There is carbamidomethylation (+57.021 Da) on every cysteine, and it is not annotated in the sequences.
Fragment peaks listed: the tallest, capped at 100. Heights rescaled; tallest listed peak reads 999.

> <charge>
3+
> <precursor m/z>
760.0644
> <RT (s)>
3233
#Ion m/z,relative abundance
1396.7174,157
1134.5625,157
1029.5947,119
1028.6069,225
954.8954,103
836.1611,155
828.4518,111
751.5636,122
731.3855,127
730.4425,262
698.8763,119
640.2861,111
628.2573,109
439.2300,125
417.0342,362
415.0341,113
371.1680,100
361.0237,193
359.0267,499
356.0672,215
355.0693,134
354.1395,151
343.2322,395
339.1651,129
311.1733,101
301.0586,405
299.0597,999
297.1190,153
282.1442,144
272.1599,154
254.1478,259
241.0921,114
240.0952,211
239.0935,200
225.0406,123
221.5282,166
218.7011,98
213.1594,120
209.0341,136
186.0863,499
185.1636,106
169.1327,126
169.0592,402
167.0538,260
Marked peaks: y3 +PVK = 343.23; y7 = 730.44; y10 +GQL = 1028.61; b2 +GQ = 186.09; b4 +QG = 371.17; b2-NH3 = 169.06; b3-NH3 = 297.12; b4-NH3 = 354.14; internal-ISA-H2O = 254.15; internal-ISA = 272.16
Peptide candidates:
1. GQQGIGISAAGM[Oxidation]YGQLTTGKPVK - 60%

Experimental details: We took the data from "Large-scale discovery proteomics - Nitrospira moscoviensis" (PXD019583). Material from Nitrospira moscoviensis was analysed. Recorded for this sample: run type: fraction series; strain: M-1; genome: NZ_CP011801.1; material: cells; medium: NOB mineral salts medium with nitrite; setting: membrane bioreactor, steady state; extract: soluble protein fraction, high pH reversed-phase fractionated; fraction: high pH fraction 6. Enzymatic digestion was performed using trypsin. Acquisition was done on Q Exactive.